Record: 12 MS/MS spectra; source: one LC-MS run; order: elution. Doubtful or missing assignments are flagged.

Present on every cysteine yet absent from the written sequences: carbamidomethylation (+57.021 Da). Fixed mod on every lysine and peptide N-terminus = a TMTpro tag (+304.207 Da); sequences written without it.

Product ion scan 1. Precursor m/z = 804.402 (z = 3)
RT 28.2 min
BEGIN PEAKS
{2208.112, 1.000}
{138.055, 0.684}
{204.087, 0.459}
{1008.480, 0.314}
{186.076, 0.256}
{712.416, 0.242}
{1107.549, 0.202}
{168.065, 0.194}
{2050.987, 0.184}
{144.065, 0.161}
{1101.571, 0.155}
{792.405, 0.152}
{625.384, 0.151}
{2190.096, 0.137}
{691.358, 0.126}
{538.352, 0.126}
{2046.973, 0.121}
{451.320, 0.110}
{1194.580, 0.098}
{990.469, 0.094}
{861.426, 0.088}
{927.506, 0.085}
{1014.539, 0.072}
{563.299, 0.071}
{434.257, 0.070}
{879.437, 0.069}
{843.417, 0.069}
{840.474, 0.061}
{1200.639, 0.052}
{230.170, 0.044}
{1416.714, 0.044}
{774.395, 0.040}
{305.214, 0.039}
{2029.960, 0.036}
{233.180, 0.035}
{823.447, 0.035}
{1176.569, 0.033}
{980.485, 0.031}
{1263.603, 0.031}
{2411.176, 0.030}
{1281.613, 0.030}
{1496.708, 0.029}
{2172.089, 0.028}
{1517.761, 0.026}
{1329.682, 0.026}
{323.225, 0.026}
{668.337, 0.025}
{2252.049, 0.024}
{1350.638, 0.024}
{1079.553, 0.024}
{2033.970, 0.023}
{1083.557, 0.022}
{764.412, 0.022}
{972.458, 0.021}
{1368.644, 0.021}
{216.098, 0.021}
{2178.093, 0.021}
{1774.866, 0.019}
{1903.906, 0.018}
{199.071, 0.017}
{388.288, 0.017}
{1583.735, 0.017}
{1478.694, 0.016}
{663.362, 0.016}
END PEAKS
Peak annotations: y1 (451.320), y2 (538.352), y3 (625.384), y4 (712.416), y5 (840.474), y6 (927.506), y7 (1014.539), y8 (1101.571), y9 (1200.639), y10 (1329.682), y11 (1416.714), y12 (1517.761), y14 (1774.866), b1 (434.257), b2 (563.299), b3 (691.358), b4 (792.405), b5 (879.437), b6 (1008.480), b7 (1107.549), b8 (1194.580), b9 (1281.613), b10 (1368.644), b11 (1496.708), b12 (1583.735), y5-NH3 (823.447), y8-H2O (1083.557), b4-H2O (774.395), b5-H2O (861.426), b6-H2O (990.469), b8-H2O (1176.569), b9-H2O (1263.603), b10-H2O (1350.638), b11-H2O (1478.694), a3 (663.362), a4 (764.412), a6 (980.485), a7 (1079.553), ox HexNAc fragment (138.055), ox HexNAc fragment (144.065), ox HexNAc-2H2O (168.065), ox HexNAc-H2O (186.076), ox HexNAc (204.087), Y0 (2208.112), Y1 (2411.176), SQ internal (216.098), tag ion (305.214)
Top candidate: EEQTSEVSSSQSSSK plus O-linked sugar of composition HexNAc1 (+203.079 Da), site not determined
Probability: 0.90

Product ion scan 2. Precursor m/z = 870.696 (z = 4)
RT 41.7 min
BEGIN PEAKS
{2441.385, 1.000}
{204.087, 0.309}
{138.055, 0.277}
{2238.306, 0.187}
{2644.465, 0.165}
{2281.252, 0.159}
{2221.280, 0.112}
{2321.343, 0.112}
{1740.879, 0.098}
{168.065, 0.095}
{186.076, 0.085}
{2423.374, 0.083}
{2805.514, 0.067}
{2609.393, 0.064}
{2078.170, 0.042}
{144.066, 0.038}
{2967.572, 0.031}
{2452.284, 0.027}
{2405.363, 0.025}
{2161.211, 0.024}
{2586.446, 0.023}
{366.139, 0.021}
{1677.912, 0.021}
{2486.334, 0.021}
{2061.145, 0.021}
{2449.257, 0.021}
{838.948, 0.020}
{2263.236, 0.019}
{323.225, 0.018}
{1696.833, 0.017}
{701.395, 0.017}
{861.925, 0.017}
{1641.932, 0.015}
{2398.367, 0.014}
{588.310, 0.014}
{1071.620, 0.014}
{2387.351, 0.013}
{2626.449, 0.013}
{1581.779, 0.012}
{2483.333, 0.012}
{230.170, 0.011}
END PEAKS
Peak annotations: y5 (588.310), y6 (701.395), y10 (1071.620), ox HexNAc fragment (138.055), ox HexNAc fragment (144.066), ox HexNAc-2H2O (168.065), ox HexNAc-H2O (186.076), ox HexNAc (204.087), ox HexHexNAc (366.139), Y0 (2238.306), Y1 (2441.385), Y2 (2644.465)
Top candidate: GKANSTGTLVITNPTR, glycosylated (about 1241 Da of glycan, composition uncertain)
Probability: 0.90

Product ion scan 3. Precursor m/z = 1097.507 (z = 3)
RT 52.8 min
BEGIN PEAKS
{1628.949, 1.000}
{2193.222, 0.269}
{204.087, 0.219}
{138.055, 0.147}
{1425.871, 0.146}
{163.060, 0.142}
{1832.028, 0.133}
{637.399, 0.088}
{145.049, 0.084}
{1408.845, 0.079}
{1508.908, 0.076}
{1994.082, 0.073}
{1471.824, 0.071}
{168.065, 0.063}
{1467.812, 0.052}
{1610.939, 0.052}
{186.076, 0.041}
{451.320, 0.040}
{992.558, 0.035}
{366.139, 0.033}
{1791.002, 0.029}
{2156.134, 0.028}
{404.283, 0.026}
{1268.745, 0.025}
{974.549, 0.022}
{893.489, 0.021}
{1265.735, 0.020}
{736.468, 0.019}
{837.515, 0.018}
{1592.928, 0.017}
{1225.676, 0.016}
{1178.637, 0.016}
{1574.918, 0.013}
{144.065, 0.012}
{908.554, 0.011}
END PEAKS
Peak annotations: y1 (451.320), y2 (637.399), y3 (736.468), y4 (837.515), y5 (908.554), b1 (404.283), ox HexNAc fragment (138.055), ox HexNAc fragment (144.065), ox HexNAc-2H2O (168.065), ox HexNAc-H2O (186.076), ox HexNAc (204.087), ox HexHexNAc (366.139), Y0 (1425.871), Y1 (1628.949), Y2 (1832.028), Y3 (1994.082), Y4 (2156.134)
Top candidate: VN[Glycan:HexNAc2Hex9]ATVWK
Probability: 0.90

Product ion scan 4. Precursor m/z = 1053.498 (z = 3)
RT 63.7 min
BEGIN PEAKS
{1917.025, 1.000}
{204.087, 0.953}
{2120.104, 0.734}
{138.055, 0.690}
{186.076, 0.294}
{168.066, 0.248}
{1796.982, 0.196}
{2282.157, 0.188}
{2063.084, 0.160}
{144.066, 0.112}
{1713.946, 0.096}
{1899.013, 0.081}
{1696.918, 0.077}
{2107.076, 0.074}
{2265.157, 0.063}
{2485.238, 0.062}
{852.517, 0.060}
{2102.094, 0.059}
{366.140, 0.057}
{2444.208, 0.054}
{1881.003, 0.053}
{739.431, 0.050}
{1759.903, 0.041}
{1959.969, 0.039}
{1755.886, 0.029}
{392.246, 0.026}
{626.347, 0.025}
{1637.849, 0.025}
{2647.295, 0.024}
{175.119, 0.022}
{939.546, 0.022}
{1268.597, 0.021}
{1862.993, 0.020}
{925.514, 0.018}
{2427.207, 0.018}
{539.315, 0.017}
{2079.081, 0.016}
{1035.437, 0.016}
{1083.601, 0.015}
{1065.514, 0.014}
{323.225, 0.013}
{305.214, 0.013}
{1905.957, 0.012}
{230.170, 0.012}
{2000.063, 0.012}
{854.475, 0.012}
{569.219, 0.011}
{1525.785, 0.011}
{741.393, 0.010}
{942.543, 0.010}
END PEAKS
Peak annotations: y1 (175.119), b1 (392.246), b2 (539.315), b3 (626.347), b4 (739.431), b5 (852.517), b6 (939.546), b8 (1083.601), ox HexNAc fragment (138.055), ox HexNAc fragment (144.066), ox HexNAc-2H2O (168.066), ox HexNAc-H2O (186.076), ox HexNAc (204.087), ox HexHexNAc (366.140), Y0 (1713.946), Y1 (1917.025), Y1+Fuc (2063.084), Y2 (2120.104), Y3 (2282.157), Y4 (2444.208), tag ion (305.214)
Top candidate: SFSLISGSIN[Glycan:HexNAc4Hex3Fuc1]QTR
Probability: 0.90

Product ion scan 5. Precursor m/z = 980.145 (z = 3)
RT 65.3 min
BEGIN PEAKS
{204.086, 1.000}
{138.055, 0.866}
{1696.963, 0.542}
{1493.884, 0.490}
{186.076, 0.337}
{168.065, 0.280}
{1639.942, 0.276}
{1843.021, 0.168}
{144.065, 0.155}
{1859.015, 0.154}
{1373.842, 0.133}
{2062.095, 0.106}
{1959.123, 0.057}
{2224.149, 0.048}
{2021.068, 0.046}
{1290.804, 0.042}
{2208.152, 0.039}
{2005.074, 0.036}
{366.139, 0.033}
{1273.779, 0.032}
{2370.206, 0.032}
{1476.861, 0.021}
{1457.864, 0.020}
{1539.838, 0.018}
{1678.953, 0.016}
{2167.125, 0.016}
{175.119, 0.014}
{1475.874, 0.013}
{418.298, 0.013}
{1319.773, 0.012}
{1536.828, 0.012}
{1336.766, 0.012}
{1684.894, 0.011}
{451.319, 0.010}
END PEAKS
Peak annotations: y1 (175.119), b1 (418.298), ox HexNAc fragment (138.055), ox HexNAc fragment (144.065), ox HexNAc-2H2O (168.065), ox HexNAc-H2O (186.076), ox HexNAc (204.086), ox HexHexNAc (366.139), Y0 (1290.804), Y1 (1493.884), Y1+Fuc (1639.942), Y2 (1696.963), Y2+Fuc (1843.021), Y3 (1859.015), Y4 (2021.068)
Top candidate: LSGN[Glycan:HexNAc5Hex3Fuc1]LTLLR
Probability: 0.90

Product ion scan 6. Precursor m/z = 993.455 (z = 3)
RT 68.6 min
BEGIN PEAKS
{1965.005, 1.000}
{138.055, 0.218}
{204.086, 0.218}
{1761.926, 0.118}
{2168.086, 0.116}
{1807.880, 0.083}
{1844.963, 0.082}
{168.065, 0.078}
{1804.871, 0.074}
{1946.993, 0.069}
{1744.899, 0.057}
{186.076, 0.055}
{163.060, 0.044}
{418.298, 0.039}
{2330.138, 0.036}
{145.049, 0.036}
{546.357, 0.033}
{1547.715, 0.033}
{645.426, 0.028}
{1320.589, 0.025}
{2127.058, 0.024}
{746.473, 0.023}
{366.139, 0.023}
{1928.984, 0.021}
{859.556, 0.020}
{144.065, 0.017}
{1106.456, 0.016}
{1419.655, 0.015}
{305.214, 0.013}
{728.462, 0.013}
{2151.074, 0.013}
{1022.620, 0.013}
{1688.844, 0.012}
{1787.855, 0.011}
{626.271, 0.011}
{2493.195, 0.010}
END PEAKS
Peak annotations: y5 (626.271), b1 (418.298), b2 (546.357), b3 (645.426), b4 (746.473), b5 (859.556), b6 (1022.620), b4-H2O (728.462), ox HexNAc fragment (138.055), ox HexNAc fragment (144.065), ox HexNAc-2H2O (168.065), ox HexNAc-H2O (186.076), ox HexNAc (204.086), ox HexHexNAc (366.139), Y0 (1761.926), Y1 (1965.005), Y2 (2168.086), Y3 (2330.138), tag ion (305.214)
Top candidate: LQVTLYN[Glycan:HexNAc2Hex5]CSFGR
Probability: 0.90

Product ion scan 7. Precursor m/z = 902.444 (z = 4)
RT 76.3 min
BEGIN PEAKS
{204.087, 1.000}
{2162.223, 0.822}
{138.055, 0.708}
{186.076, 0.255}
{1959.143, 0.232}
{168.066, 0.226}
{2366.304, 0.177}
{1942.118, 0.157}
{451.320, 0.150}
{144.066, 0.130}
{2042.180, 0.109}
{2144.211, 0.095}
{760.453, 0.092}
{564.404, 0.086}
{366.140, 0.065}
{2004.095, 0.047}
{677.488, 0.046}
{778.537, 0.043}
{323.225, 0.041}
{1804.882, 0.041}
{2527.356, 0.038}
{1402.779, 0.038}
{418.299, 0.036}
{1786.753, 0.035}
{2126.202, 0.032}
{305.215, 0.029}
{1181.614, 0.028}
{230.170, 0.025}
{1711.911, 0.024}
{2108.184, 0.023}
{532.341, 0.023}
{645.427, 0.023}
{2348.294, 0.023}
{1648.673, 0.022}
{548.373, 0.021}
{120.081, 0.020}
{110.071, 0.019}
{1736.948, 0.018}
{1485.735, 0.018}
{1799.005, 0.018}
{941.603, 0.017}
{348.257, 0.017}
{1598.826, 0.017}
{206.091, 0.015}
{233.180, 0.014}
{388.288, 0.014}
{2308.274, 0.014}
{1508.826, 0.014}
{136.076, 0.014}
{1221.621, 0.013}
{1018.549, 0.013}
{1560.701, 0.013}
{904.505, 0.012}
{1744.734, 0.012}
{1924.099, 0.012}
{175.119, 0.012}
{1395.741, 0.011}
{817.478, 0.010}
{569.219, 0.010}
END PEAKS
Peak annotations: y1 (451.320), y2 (564.404), y3 (677.488), y4 (778.537), y5 (941.603), b1 (418.299), b2 (532.341), b3 (645.427), b4 (760.453), b5 (817.478), b6 (904.505), b7 (1018.549), b8 (1181.614), b10 (1395.741), b11 (1508.826), ox HexNAc fragment (138.055), ox HexNAc fragment (144.066), ox HexNAc-2H2O (168.066), ox HexNAc-H2O (186.076), ox HexNAc (204.087), ox HexHexNAc (366.140), Y0 (1959.143), Y1 (2162.223), Y1+Fuc (2308.274), Y3 (2527.356), immonium Y (136.076), tag ion (305.215)
Top candidate: LNLDGSN[Glycan:HexNAc5Hex3Fuc1]YTLLK
Probability: 0.90

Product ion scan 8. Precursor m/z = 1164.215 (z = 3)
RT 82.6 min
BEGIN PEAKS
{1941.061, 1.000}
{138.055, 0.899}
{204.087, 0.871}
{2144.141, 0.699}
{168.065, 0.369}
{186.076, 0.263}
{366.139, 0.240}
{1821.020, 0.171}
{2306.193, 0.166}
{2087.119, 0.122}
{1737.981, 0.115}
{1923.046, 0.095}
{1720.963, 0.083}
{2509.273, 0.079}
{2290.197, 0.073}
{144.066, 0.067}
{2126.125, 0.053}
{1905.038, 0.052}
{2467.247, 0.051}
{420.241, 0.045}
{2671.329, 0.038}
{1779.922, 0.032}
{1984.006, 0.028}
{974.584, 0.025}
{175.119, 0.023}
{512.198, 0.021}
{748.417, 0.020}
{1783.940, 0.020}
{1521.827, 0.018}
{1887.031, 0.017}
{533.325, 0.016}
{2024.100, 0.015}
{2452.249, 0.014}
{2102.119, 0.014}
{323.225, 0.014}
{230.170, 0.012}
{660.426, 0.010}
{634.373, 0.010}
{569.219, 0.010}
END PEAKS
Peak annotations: y1 (175.119), b1 (420.241), b2 (533.325), b3 (634.373), b4 (748.417), b6 (974.584), ox HexNAc fragment (138.055), ox HexNAc fragment (144.066), ox HexNAc-2H2O (168.065), ox HexNAc-H2O (186.076), ox HexNAc (204.087), ox HexHexNAc (366.139), ox HexHexNAcFuc (512.198), Y0 (1737.981), Y1 (1941.061), Y1+Fuc (2087.119), Y2 (2144.141), Y2+Fuc (2290.197), Y3 (2306.193)
Top candidate: DITNLINNTFIR, glycosylated (about 1753 Da of glycan, composition uncertain)
Probability: 0.90

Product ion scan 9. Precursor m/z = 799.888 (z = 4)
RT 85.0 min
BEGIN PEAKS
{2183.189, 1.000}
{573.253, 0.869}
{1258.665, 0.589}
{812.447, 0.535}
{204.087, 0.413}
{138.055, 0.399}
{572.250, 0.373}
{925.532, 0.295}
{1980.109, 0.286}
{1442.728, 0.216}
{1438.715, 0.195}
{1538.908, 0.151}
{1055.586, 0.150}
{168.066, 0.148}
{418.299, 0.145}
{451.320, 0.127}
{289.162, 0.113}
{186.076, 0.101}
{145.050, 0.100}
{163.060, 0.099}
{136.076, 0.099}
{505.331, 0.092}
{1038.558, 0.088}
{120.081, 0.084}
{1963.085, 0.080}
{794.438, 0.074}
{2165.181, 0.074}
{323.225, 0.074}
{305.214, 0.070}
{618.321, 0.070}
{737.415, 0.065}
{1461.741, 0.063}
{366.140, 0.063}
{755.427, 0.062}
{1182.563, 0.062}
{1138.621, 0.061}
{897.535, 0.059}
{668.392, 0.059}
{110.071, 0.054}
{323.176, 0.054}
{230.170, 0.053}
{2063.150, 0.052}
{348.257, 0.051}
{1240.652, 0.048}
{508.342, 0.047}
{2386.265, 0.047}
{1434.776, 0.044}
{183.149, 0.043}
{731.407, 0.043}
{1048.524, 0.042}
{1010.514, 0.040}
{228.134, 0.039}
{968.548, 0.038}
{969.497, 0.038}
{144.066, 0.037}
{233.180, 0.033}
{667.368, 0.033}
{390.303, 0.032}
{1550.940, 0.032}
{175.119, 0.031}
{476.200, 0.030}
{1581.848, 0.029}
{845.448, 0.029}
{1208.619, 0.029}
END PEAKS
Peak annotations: y1 (175.119), y2 (289.162), y5 (618.321), y6 (731.407), y7 (845.448), y9 (1055.586), b1 (418.299), b2 (505.331), b3 (668.392), b4 (755.427), b5 (812.447), b6 (925.532), y9-NH3 (1038.558), b4-H2O (737.415), b5-H2O (794.438), a1 (390.303), a6 (897.535), ox HexNAc fragment (138.055), ox HexNAc fragment (144.066), ox HexNAc-2H2O (168.066), ox HexNAc-H2O (186.076), ox HexNAc (204.087), ox HexHexNAc (366.140), Y0 (1980.109), Y1 (2183.189), Y2 (2386.265), LN internal (228.134), immonium Y (136.076), tag ion (305.214)
Top candidate: LSYSGIPLN[Glycan:HexNAc2Hex5]LTLDNR
Probability: 0.90

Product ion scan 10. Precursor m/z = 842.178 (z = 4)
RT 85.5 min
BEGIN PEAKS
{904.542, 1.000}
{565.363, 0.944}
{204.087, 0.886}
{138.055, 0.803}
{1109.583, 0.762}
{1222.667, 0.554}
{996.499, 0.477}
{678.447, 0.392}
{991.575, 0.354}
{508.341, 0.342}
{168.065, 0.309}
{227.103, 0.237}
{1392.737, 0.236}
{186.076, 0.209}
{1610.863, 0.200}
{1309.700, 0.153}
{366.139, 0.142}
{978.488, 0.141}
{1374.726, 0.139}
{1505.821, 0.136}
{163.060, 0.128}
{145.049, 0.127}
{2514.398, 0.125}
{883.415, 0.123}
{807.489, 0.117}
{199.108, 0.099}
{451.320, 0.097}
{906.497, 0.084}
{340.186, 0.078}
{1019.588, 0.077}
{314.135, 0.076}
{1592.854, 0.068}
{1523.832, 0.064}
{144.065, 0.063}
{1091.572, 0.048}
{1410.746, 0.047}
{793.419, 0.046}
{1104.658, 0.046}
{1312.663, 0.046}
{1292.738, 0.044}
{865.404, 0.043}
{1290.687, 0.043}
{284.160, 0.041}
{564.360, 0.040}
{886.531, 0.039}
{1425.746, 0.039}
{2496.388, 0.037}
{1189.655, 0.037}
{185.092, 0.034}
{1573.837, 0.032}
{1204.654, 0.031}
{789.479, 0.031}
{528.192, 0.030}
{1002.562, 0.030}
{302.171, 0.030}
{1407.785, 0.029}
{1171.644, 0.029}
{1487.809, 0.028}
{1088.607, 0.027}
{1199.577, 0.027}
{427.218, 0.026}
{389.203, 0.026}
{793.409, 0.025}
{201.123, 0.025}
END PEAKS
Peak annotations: no assignments
Top candidate: no confident match

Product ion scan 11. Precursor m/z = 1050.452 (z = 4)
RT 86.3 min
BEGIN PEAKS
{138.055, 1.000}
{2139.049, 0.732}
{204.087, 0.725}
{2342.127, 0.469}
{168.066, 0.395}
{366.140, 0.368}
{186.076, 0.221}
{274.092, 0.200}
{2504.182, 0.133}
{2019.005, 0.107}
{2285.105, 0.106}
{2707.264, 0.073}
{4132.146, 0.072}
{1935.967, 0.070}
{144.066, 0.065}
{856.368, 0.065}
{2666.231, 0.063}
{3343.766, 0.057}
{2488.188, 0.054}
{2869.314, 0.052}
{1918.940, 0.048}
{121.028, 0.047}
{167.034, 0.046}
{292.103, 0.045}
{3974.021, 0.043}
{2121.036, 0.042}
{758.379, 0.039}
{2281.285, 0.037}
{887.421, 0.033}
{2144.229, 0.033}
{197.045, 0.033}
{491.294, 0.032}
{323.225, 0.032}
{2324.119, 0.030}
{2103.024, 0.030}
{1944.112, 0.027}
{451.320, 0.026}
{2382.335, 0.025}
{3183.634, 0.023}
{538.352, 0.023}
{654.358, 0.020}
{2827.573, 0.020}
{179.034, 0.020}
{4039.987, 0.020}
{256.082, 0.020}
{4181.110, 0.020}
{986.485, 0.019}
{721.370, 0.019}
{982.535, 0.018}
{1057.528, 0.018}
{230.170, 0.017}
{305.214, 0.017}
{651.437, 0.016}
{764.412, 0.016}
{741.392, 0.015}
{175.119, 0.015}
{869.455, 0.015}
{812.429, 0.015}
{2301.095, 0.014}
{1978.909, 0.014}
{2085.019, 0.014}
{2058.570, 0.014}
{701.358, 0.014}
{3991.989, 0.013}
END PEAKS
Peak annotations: y1 (175.119), b1 (491.294), b2 (654.358), b3 (741.392), b4 (812.429), b5 (869.455), b6 (982.535), ox HexNAc fragment (138.055), ox HexNAc fragment (144.066), ox HexNAc-2H2O (168.066), ox HexNAc-H2O (186.076), ox HexNAc (204.087), ox NeuAc-H2O (274.092), ox NeuAc (292.103), ox HexHexNAc (366.140), Y0 (1935.967), Y1 (2139.049), Y1+Fuc (2285.105), Y2 (2342.127), Y2+Fuc (2488.188), Y3 (2504.182), Y4 (2666.231), tag ion (305.214)
Top candidate: WYSAGLASN[Glycan:HexNAc5Hex5Fuc1NeuAc1]SSWFR
Probability: 0.90

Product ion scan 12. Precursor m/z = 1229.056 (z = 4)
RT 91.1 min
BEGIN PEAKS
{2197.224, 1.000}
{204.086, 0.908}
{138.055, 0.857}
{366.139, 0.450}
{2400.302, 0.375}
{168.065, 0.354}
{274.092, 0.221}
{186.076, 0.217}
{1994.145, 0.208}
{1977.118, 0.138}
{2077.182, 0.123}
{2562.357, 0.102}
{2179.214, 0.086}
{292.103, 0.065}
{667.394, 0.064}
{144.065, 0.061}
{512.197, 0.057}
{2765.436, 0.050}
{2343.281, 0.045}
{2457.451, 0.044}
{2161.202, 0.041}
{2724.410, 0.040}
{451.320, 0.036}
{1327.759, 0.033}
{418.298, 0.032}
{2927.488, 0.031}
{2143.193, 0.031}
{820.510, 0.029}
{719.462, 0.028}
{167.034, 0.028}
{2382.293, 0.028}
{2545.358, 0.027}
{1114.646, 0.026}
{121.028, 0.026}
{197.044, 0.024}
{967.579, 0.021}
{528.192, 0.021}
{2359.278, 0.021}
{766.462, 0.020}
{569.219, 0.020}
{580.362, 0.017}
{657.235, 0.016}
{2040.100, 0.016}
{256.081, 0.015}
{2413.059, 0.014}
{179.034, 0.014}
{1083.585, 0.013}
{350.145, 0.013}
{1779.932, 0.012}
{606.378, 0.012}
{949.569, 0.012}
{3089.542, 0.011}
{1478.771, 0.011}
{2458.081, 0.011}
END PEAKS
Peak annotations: y1 (451.320), y2 (580.362), y3 (667.394), y4 (766.462), b1 (418.298), b3 (606.378), b4 (719.462), b5 (820.510), b6 (967.579), b7 (1114.646), b9 (1327.759), b6-H2O (949.569), ox HexNAc fragment (138.055), ox HexNAc fragment (144.065), ox HexNAc-2H2O (168.065), ox HexNAc-H2O (186.076), ox HexNAc (204.086), ox NeuAc-H2O (274.092), ox NeuAc (292.103), ox HexHexNAc (366.139), ox HexHexNAcFuc (512.197), ox Hex2HexNAc (528.192), ox HexHexNAcNeuAc (657.235), Y0 (1994.145), Y1 (2197.224), Y1+Fuc (2343.281), Y2 (2400.302), Y3 (2562.357), Y4 (2724.410)
Top candidate: ISTLTFFN[Glycan:HexNAc6Hex6Fuc1NeuAc2]VSEK
Probability: 0.90

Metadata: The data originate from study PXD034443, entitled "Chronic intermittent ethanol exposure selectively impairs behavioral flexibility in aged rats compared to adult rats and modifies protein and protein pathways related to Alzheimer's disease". The sample originates from Rattus norvegicus. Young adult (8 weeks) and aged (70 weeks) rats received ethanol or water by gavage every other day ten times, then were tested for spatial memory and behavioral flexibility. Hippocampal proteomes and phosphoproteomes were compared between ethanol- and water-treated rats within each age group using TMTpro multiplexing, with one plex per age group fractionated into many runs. The sample: material: hippocampus; time: aged (70 weeks old at start); tmt mix: ethanol gavage and water gavage rats; fraction: 10. Proteolysis was carried out with trypsin. What were the spectra measured on? Q Exactive HF.